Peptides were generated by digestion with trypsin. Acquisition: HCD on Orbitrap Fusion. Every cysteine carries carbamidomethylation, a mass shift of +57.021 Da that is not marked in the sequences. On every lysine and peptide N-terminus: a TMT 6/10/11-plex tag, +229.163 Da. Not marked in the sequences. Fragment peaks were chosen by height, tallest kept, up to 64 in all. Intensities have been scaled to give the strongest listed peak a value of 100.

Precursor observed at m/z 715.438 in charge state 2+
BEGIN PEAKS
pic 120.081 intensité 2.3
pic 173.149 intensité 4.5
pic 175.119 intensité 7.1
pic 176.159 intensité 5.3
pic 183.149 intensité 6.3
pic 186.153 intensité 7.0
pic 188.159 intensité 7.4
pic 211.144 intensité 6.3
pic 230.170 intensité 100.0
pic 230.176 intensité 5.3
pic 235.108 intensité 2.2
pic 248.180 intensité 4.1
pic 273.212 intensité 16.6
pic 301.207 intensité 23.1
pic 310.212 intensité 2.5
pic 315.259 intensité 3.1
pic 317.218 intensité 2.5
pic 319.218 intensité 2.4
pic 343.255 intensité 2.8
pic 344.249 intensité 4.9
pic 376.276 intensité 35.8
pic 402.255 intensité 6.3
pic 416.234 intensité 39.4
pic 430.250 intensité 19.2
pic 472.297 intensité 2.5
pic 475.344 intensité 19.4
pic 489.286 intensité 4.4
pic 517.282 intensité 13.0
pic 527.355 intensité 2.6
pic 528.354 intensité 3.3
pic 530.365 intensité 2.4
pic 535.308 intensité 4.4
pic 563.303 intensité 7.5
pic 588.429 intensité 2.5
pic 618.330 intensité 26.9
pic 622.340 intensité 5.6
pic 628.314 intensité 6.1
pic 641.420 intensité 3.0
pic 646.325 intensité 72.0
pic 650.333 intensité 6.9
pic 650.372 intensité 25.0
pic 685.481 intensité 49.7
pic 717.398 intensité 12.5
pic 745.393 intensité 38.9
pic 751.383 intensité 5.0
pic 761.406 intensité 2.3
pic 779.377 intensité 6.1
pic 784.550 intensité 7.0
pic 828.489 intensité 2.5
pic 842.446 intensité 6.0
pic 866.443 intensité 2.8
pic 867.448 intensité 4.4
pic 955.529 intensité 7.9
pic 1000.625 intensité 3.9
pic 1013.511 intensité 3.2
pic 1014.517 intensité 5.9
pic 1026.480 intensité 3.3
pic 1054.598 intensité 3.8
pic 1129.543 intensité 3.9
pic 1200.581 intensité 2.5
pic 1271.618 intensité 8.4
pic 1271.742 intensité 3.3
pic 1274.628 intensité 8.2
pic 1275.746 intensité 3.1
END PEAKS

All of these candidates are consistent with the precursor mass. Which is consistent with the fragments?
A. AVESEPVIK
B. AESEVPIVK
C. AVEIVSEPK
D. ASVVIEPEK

Option B. Matched b and y ions stand at 7 for A, 14 for B, 4 for C and 4 for D.

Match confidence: 0.99
Assignments: 376.276 = y1+, 475.344 = y2+, 588.429 = y3+, 685.481 = y4+, 784.550 = y5+, 1000.625 = y7+, 301.207 = b1+, 430.250 = b2+, 517.282 = b3+, 646.325 = b4+, 745.393 = b5+, 842.446 = b6+, 955.529 = b7+, 1054.598 = b8+, 628.314 = b4-H2O+, 273.212 = a1+, 402.255 = a2+, 489.286 = a3+, 618.330 = a4+, 717.398 = a5+, 183.149 = internal PI-CO, 211.144 = internal PI, 310.212 = internal VPI, 230.170 = whole tag